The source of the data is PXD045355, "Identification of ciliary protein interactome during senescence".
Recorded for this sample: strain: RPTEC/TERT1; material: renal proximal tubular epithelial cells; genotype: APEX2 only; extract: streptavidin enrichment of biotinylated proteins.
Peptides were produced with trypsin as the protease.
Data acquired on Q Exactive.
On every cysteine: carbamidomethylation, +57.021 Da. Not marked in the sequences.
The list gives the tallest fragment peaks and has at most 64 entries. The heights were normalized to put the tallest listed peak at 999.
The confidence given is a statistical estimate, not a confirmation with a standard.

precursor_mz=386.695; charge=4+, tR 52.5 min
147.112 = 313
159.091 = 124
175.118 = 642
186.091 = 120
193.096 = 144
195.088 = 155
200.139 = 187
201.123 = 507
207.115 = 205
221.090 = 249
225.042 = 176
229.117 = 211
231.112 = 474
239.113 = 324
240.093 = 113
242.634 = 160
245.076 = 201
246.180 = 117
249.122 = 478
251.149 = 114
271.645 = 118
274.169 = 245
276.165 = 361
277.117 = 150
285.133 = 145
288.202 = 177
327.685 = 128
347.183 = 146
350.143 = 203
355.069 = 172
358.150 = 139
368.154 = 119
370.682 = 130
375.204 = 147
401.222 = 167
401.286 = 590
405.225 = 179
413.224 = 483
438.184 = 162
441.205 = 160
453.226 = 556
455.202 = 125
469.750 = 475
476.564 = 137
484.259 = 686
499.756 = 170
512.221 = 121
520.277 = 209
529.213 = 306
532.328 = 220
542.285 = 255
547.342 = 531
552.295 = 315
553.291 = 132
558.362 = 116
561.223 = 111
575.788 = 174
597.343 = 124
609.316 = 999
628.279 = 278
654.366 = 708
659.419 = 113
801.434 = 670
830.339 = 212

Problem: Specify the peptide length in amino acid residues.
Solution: Residue count: 13.

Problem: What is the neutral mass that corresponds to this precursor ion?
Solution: 1542.751 Da. Working: subtract the proton mass 1.00728 from the m/z, then multiply by 4.

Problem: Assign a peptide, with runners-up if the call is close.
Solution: VEFETHFGIAHTR [99%]

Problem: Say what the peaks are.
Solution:
- 654.366: y6
- 484.259: y4
- 801.434: y7
- 175.118: y1
- 201.123: a2
- 413.224: y3
- 469.750: y8^2
- 276.165: y2
- 229.117: b2
- 520.277: y9^2
- 207.115: y3^2
- 350.143: internal ETH-H2O
- 575.788: y10-H2O^2
- 401.222: y7^2
- 242.634: y4^2
- 347.183: y9^3
- 327.685: y6^2
- 597.343: y5
- 368.154: internal ETH

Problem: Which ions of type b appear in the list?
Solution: b2.

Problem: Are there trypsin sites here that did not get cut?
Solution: None.

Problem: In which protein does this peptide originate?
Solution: Glutamine--fructose-6-phosphate aminotransferase [isomerizing] 2 (GFPT2, O94808), residues 80 to 92.